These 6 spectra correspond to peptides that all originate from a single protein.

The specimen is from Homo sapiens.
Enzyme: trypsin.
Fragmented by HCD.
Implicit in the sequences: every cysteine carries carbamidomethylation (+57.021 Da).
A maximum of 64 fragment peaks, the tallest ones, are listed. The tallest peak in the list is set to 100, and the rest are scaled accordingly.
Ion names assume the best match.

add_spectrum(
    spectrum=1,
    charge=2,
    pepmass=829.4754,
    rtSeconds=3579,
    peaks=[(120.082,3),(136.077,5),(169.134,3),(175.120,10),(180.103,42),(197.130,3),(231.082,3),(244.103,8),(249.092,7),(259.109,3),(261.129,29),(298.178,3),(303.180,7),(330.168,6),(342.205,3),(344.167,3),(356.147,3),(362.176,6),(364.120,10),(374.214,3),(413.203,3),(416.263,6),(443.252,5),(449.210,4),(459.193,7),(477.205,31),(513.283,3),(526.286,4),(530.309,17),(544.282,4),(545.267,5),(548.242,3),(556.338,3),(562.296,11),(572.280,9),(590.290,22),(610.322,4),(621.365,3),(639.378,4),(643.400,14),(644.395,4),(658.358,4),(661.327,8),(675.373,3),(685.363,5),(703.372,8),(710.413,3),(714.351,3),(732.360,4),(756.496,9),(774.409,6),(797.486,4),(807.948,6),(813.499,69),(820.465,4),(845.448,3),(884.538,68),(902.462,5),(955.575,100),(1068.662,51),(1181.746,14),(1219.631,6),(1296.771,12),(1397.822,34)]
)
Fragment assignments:
mz,ion
955.575,y9
813.499,y7
884.538,y8
1068.662,y10
1397.822,y13
477.205,b4
261.129,b2
590.290,b5
530.309,y4
1181.746,y11
1296.771,y12
562.296,a5
364.120,int. M[Oxidation]TD
175.120,y1
572.280,b5-18
703.372,b6
459.193,b4-18
249.092,int. M[Oxidation]T
303.180,y2
362.176,b3
330.168,int. TDL
416.263,y3
774.409,b7
685.363,b6-18
443.252,int. TDLL
639.378,b6-64
820.465,prec-18^2+
449.210,a4
342.205,int. DLL
845.448,b8
197.130,b2-64
413.203,b4-64
710.413,b7-64
344.167,b3-18
231.082,int. M[Oxidation]T-18
513.283,y4-17
298.178,b3-64
Best match: IM[Oxidation]TDLLAAGLLNLQR [0.99]

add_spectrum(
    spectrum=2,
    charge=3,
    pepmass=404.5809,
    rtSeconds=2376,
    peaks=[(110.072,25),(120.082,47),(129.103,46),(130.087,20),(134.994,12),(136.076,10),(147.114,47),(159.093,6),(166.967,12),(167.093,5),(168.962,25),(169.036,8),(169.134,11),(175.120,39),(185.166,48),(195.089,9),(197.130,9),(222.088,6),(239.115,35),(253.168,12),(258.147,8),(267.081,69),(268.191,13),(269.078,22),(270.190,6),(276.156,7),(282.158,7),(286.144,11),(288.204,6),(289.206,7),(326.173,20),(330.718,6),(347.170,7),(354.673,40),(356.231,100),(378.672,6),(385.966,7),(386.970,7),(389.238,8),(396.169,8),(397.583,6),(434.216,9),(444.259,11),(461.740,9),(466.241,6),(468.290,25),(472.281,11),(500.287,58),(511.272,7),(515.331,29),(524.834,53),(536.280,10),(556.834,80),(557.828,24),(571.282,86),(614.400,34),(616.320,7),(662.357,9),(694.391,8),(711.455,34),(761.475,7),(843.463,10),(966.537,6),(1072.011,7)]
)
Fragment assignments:
mz,ion
556.834,y9^2+
500.287,y8^2+
524.834,y9-64^2+
185.166,a2
147.114,y1
129.103,y1-18
468.290,y8-64^2+
130.087,y1-17
472.281,y4-64
843.463,y7
536.280,y4
389.238,y3
258.147,y2-18
276.156,y2
Best match: VIRPPLM[Oxidation]LEK [0.99]

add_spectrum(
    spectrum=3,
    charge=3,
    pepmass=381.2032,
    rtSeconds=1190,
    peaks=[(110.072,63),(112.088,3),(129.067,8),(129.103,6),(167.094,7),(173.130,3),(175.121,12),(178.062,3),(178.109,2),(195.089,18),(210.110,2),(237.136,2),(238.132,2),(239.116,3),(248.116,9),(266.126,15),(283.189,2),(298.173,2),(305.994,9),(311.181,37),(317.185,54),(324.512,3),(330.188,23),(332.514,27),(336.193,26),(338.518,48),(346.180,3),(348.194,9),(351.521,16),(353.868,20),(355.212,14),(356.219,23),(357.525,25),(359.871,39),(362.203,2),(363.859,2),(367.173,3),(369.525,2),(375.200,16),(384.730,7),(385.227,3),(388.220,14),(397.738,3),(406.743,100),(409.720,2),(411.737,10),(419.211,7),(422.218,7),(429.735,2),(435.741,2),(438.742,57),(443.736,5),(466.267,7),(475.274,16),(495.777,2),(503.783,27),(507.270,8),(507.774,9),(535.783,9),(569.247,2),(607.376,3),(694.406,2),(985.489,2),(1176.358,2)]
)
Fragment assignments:
mz,ion
406.743,y7-64^2+
110.072,H immonium
438.742,y7^2+
338.518,y8^3+
359.871,prec-64^3+
503.783,y9-64^2+
336.193,y5-17^2+
357.525,y9^3+
356.219,y6-64^2+
375.200,prec-18^3+
475.274,y8-64^2+
266.126,b3
388.220,y6^2+
355.212,y3-64
175.121,y1
248.116,b3-18
507.774,y8^2+ isotope
535.783,y9^2+
507.270,y8^2+
129.067,b2
419.211,y3
112.088,R-17 immonium
367.173,b4
429.735,y7-18^2+
238.132,a3
178.109,y3-64^2+
362.203,b7^2+
210.110,y3^2+
Best match: AGHTSLRPM[Oxidation]R [0.99]

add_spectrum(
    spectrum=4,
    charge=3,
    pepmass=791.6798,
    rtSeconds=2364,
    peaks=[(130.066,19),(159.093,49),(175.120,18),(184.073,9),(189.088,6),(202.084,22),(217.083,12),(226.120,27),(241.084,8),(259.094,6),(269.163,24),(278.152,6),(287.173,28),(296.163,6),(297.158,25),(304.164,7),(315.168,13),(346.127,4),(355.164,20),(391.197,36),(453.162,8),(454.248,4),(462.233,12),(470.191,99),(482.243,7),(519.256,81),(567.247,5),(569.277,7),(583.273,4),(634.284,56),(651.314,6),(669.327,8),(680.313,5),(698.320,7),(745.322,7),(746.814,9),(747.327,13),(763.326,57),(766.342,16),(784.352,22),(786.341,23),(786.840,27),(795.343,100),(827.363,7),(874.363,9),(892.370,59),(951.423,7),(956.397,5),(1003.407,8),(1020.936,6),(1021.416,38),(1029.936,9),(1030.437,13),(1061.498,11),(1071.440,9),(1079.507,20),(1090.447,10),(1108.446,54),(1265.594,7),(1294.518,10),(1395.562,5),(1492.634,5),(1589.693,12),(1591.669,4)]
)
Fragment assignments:
mz,ion
795.343,y14^2+
470.191,int. PQED
519.256,y5
892.370,y8
763.326,y7
634.284,y6
1108.446,y10
159.093,W immonium
1021.416,y9
391.197,y3
287.173,a4
226.120,int. PQ
786.840,y14-18^2+ isotope
297.158,b4-18
786.341,y14-18^2+
202.084,b3
784.352,b8
355.164,int. PQE
1079.507,b11
175.120,y1
766.342,b8-18
315.168,b4
1030.437,y18^2+ isotope
462.233,y4
217.083,int. SE
1589.693,y14
1061.498,b11-18
1294.518,y11
874.363,y8-18
184.073,b3-18
1029.936,y18^2+
746.814,y13^2+
241.084,int. EE-18
669.327,b7
1003.407,y9-18
1265.594,b12
698.320,int. PPTWSE
482.243,int. PPTW
745.322,y7-18
304.164,y2
569.277,int. PPTWS
189.088,int. SE-28
278.152,int. PPT-18
296.163,int. PPT
1020.936,y18-18^2+
651.314,b7-18
259.094,int. EE
1492.634,y13
567.247,int. PQEDP
346.127,int. SEE
Best match: GGSLPQEDPPTWSEEEDGASER [0.99]

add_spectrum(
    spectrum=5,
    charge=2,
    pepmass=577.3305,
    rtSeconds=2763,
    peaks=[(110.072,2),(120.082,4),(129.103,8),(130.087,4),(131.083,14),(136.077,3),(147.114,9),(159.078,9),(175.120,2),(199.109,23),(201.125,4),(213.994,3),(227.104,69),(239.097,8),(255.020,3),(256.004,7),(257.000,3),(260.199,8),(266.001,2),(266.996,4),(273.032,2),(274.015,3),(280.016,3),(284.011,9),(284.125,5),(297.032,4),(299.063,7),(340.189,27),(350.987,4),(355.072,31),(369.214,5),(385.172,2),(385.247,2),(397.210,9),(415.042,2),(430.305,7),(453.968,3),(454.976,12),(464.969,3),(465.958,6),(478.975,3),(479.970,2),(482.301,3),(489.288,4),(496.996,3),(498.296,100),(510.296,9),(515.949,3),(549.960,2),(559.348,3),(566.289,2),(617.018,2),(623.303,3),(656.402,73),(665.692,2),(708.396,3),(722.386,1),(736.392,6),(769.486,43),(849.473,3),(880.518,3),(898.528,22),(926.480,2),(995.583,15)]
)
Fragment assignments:
mz,ion
498.296,y9^2+
656.402,y6
227.104,int. PE
769.486,y7
340.189,int. PEL
199.109,int. PE-28
898.528,y8
995.583,y9
131.083,a2
147.114,y1
397.210,int. LPEG
510.296,int. PEGIL
159.078,b2
129.103,y1-18
260.199,y2
430.305,y4
284.125,int. PEG
489.288,y9-18^2+
130.087,y1-17
880.518,y8-18
623.303,int. PELPEG
559.348,y5
385.172,b4
385.247,y7^2+
566.289,int. PELPE
Best match: SAPELPEGILK [0.99]

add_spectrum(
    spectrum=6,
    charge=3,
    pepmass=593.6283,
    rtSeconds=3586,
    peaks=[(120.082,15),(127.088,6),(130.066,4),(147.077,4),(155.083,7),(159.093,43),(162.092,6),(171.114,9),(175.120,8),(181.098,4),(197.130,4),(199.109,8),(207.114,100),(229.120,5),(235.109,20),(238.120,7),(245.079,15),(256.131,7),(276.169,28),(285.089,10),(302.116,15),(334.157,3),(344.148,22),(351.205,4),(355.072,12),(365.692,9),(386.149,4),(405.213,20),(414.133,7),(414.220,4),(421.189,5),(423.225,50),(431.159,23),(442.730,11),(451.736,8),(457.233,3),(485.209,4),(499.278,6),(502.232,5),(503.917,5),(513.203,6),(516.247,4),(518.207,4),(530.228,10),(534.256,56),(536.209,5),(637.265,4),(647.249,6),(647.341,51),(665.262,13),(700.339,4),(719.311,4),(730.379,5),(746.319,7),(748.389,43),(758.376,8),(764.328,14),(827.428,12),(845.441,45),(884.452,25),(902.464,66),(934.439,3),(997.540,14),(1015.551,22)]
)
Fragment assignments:
mz,ion
207.114,a2
902.464,y8
534.256,y4
647.341,y5
423.225,y7^2+
845.441,y7
748.389,y6
159.093,W immonium
276.169,y2
884.452,y8-18
431.159,int. WDE
344.148,int. DEV
1015.551,y9
235.109,b2
405.213,y3
302.116,int. WD
245.079,int. DE
120.082,F immonium
997.540,y9-18
764.328,b6
665.262,b5
827.428,y7-18
442.730,y8-18^2+
530.228,int. WDEV
171.114,int. LG
365.692,y6-18^2+
175.120,y1
199.109,int. PT
451.736,y8^2+
256.131,int. GPT
746.319,b6-18
155.083,int. GP
238.120,int. GPT-18
127.088,int. GP-28
647.249,b5-18
499.278,y9-18^2+
229.120,int. EV
421.189,b3
730.379,y6-18
516.247,y4-18
518.207,b4-18
637.265,a5
414.220,y7-18^2+
181.098,int. PT-18
334.157,int. FW
934.439,b8
457.233,int. DEVL
Best match: SFWDEVLGPTLEETR [0.99]

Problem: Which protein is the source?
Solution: Pleckstrin homology domain-containing family G member 6 (PLEKHG6, Q3KR16).

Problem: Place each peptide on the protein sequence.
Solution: IMTDLLAAGLLNLQR (182-196), SFWDEVLGPTLEETR (221-235), VIRPPLMLEK (451-460), SAPELPEGILK (645-655), GGSLPQEDPPTWSEEEDGASER (656-677), AGHTSLRPMR (725-734).

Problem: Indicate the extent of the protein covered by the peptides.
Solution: Coverage by residue: 83 of 790 (11%).